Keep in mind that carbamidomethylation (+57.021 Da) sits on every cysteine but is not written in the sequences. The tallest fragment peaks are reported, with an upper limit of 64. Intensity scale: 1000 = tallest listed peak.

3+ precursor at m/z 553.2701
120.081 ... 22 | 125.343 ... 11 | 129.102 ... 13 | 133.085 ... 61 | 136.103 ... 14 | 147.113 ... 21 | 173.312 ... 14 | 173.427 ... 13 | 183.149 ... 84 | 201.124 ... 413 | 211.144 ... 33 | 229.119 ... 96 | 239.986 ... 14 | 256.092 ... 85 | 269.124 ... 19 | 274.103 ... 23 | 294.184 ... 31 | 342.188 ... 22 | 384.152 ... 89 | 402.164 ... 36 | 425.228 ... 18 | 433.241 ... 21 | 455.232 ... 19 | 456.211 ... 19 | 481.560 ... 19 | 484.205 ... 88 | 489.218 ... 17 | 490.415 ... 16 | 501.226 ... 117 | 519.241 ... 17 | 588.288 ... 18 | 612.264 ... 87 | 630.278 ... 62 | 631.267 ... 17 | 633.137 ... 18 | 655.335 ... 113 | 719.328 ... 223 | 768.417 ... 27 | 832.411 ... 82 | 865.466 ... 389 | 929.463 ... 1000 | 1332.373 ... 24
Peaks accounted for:
147.113  y1 +K
294.184  y2 +F
588.288  y4 +M[+15.9949]F
719.328  y5 +M
832.411  y6 +I
929.463  y7 +P
229.119  b2 +DI
630.278  b6
129.102  y1-H2O
768.417  y6-CH4SO
865.466  y7-CH4SO
484.205  b5-H2O
612.264  b6-H2O
201.124  a2
183.149  internal PI-CO
211.144  internal PI
256.092  internal DGT-H2O
274.103  internal DGT
342.188  internal PIM
402.164  internal DGTQ
489.218  internal PIMM[+15.9949]
120.081  imm(F)
Candidate sequences: {"DIDGTQVPIMM[+15.9949]FFK": "98%"}
Modifications: oxidation on M11 | Molecular formula: C75H116N16O22S2 | Explained intensity: 82% | Bond coverage: 8 of 13 | Neutral mass: 1656.788 Da | Residues the ladder does not order: D1-I2, D3-Q6, M11-F12

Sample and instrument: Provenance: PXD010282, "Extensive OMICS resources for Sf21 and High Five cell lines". The study covers Spodoptera frugiperda and Trichoplusia ni. Recorded for this sample: strain: High Five; material: cells; extract: tryptic peptides, high pH reversed-phase prefractionated; method: MaxQuant Andromeda peak list, HCD FTMS. Proteins were digested with trypsin. Processing: isotope clusters collapsed and converted to charge 1; other peaks left as measured.